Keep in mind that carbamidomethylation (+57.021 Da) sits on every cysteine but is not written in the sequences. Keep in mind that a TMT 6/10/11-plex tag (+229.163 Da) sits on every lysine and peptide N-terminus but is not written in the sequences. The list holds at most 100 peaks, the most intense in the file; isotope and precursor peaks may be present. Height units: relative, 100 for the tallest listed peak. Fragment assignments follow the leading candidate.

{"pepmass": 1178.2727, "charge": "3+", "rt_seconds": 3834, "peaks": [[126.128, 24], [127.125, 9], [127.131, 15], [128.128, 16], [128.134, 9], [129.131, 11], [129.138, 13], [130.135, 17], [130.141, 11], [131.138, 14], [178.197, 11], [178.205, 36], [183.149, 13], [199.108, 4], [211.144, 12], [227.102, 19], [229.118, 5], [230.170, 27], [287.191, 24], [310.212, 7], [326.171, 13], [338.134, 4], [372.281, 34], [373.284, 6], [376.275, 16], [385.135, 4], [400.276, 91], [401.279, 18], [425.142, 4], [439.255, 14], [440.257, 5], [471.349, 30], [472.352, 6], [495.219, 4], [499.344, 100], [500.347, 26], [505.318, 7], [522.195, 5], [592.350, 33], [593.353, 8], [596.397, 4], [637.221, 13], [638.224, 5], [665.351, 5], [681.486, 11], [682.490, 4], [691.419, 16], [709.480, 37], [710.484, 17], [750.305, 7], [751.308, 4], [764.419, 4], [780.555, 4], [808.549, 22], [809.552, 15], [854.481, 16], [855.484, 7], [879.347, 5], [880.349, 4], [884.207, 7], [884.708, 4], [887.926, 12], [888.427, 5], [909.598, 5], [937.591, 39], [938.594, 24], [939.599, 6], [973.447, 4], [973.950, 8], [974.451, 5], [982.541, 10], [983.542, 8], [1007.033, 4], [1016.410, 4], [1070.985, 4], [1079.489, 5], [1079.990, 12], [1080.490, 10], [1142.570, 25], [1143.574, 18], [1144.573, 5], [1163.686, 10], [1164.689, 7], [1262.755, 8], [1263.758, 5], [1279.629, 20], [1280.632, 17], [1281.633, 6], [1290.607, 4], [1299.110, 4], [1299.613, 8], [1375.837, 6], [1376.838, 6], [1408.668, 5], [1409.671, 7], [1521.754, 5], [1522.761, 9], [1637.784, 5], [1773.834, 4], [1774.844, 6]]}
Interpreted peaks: {"376.275": "y1", "505.318": "y2", "592.350": "y3", "691.419": "y4", "854.481": "y5", "982.541": "y6", "1142.570": "y7", "1279.629": "y8", "1408.668": "y9", "1521.754": "y10", "1773.834": "y12", "973.447": "y14 2+", "1079.489": "y16 2+", "287.191": "b1", "400.276": "b2", "499.344": "b3", "596.397": "b4", "709.480": "b5", "808.549": "b6", "937.591": "b7", "1163.686": "b9", "1262.755": "b10", "1375.837": "b11", "1070.985": "y16-NH3 2+", "372.281": "a2", "471.349": "a3", "681.486": "a5", "780.555": "a6", "909.598": "a7", "183.149": "int. PI-CO", "199.108": "int. EP-CO", "211.144": "int. PI", "227.102": "int. EP", "229.118": "int. VE", "310.212": "int. LVP", "326.171": "int. VEP", "385.135": "int. PDGD", "425.142": "int. DGDH", "439.255": "int. PIVE", "495.219": "int. HDLE", "522.195": "int. PDGDH", "637.221": "int. PDGDHD", "665.351": "int. PIVEPE", "230.170": "intact tag", "126.128": "reporter", "127.125": "reporter", "127.131": "reporter", "128.128": "reporter", "128.134": "reporter", "129.131": "reporter", "129.138": "reporter", "130.135": "reporter", "130.141": "reporter", "131.138": "reporter", "373.284": "a2 M+1", "401.279": "b2 M+1", "440.257": "int. PIVE M+1", "472.352": "a3 M+1", "500.347": "b3 M+1", "593.353": "y3 M+1", "638.224": "int. PDGDHD M+1", "682.490": "a5 M+1", "710.484": "b5 M+1", "809.552": "b6 M+1", "855.484": "y5 M+1", "938.594": "b7 M+1", "939.599": "b7 M+2", "973.950": "y14 2+ M+1", "974.451": "y14 2+ M+2", "983.542": "y6 M+1", "1079.990": "y16 2+ M+1", "1080.490": "y16 2+ M+2", "1143.574": "y7 M+1", "1144.573": "y7 M+2", "1164.689": "b9 M+1", "1263.758": "b10 M+1", "1280.632": "y8 M+1", "1281.633": "y8 M+2", "1376.838": "b11 M+1", "1409.671": "y9 M+1", "1522.761": "y10 M+1", "1774.844": "y12 M+1"}
Suggested sequence: GLVPIVEPEVLPDGDHDLEHCQYVSEK
Probability correct: 0.99
Chemical formula: C151[13C]8H248N36[15N]2O50S
Precursor error: +0.0 ppm
Explained intensity: 90%
Organism: Mus musculus
Precursor neutral mass: 3531.796 Da
Cleavage: one end was not made by the enzyme
Order not fixed by the main ion series: P8-E9, P12-D13, G14-D15, H16-D17

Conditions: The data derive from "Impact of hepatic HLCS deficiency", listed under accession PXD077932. The sample was sourced from Mus musculus. Sample conditions: run type: fraction series; material: liver; genotype: Hlcs floxed; time: 24 h fasted; tmt mix: eGFP-injected control and iCre-injected Hlcs liver knockout; fraction: 14. The peptides result from digestion with trypsin. The instrument in this experiment was Orbitrap Fusion Lumos; ions were fragmented by HCD.